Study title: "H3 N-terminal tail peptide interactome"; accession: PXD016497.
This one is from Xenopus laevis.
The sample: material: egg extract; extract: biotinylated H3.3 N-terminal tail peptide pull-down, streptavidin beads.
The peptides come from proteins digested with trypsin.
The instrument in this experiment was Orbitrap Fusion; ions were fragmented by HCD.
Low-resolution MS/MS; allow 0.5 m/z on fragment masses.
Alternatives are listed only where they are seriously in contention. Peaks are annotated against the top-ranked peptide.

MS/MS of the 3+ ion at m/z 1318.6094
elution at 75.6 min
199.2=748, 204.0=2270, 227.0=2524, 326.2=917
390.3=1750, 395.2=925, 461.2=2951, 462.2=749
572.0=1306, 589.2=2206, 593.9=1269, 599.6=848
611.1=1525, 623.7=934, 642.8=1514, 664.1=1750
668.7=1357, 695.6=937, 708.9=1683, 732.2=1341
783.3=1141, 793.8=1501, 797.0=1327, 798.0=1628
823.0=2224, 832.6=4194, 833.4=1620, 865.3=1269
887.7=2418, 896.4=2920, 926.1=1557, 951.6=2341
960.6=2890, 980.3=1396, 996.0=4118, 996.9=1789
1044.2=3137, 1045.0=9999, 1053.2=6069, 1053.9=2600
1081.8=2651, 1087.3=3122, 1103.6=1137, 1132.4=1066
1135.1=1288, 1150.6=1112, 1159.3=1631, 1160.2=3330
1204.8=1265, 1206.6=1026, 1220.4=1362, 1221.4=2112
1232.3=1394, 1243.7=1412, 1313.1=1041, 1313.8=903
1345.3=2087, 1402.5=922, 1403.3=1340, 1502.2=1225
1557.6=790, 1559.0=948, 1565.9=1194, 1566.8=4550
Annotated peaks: 199.2 [a2]; 204.0 [y2]; 227.0 [b2]; 326.2 [b3]; 390.3 [y4]; 395.2 [b4-H2O]; 461.2 [y5]; 462.2 [y5 isotope]; 589.2 [y6]; 797.0 [y14++]; 832.6 [y15++]; 865.3 [y8]; 896.4 [y16++]; 960.6 [y17++]; 996.0 [y18++]; 1044.2 [y19-H2O++ or y28+++]; 1053.2 [y19++]; 1081.8 [b19++]; 1087.3 [y29+++]; 1150.6 [b10 or y21-H2O++]; 1220.4 [y11]; 1345.3 [y24++]; 1402.5 [y25++]; 1403.3 [b25++]
Putative peptide: LLVSM(+15.99)C(+31.99)QGNRDENQNVNAQQAEQDAQRLYQAGEGK (prob. 90%)
PTMs: oxidation on M5 and dioxidation on C6
Calculated monoisotopic mass: 3952.8028 Da
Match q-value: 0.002
Protein: Annexin (anxa7.L, Q6DCF9)
Neutral mass: 3952.806 Da
Order taken from the database: S4-C6, Q7-R10, E12-V16, E22-D24, Q26-R27, L28-Y29, G32-E33, G34-K35